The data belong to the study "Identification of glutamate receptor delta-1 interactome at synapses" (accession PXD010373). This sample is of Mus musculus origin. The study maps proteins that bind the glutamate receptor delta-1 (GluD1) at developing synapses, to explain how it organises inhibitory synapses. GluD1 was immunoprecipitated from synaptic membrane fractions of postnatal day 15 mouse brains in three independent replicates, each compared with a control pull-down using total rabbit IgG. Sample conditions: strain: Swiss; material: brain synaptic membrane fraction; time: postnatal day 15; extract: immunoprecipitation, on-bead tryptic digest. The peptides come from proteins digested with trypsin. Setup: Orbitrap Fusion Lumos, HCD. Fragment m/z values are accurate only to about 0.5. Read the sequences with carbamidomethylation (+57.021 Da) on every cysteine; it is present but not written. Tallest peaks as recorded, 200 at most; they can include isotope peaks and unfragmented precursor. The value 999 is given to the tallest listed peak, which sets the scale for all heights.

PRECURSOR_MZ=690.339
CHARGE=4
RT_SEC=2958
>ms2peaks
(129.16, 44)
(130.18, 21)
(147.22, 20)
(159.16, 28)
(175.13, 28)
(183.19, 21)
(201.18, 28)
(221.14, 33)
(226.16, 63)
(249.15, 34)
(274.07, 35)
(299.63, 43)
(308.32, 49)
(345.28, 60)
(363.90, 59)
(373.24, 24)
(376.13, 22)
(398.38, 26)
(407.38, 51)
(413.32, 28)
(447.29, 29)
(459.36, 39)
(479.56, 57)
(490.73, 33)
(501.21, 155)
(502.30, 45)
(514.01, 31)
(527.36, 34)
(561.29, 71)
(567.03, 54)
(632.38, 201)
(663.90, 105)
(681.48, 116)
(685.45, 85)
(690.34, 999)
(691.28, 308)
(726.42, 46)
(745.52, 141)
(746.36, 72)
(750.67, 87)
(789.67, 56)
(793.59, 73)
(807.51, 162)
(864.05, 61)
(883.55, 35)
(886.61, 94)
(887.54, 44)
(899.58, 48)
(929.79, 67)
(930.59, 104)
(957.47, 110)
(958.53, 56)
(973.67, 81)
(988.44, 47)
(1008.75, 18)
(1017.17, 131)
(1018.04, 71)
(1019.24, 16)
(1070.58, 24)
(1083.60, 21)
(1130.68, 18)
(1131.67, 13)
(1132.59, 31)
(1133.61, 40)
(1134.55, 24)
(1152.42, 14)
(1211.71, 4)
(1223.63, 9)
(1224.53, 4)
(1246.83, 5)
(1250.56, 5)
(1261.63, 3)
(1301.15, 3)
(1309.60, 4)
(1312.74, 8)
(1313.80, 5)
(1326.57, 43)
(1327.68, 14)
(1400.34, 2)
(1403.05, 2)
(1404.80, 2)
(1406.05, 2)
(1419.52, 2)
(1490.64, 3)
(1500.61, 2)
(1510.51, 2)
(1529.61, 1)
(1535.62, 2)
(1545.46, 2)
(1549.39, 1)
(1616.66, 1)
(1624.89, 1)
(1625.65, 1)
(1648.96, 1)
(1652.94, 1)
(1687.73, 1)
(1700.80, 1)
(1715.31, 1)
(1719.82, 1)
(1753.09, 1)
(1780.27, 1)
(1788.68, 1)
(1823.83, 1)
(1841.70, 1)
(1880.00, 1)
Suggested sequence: SREQPQSSSGESWELLPGKEELER (99%)
Modified residues: none; Calculated monoisotopic mass: 2757.3206 Da; Explained intensity: 26%; Species: Mus musculus; Observed mass: 2757.327 Da; Order not fixed by the main ion series: S1-E3, G10-E11, S12-W13, E14-L15, P17-E23
Ion assignments: immonium W (159.16), y1 (175.13), b2-H2O (226.16), b5(2+) (299.63), a3 (345.28), b6(2+) (363.90), b3 (373.24), b7(2+) (407.38), y8(2+) (479.56), b4 (501.21), b4 M+1 (502.30), b6 (726.42), y13(2+) (793.59), y15(2+) (886.61), y16(2+) (929.79), y8 (957.47), y8 M+1 (958.53), y17(2+) (973.67), y18(2+) (1017.17), y9 (1070.58), y11 (1312.74), y11 M+1 (1313.80)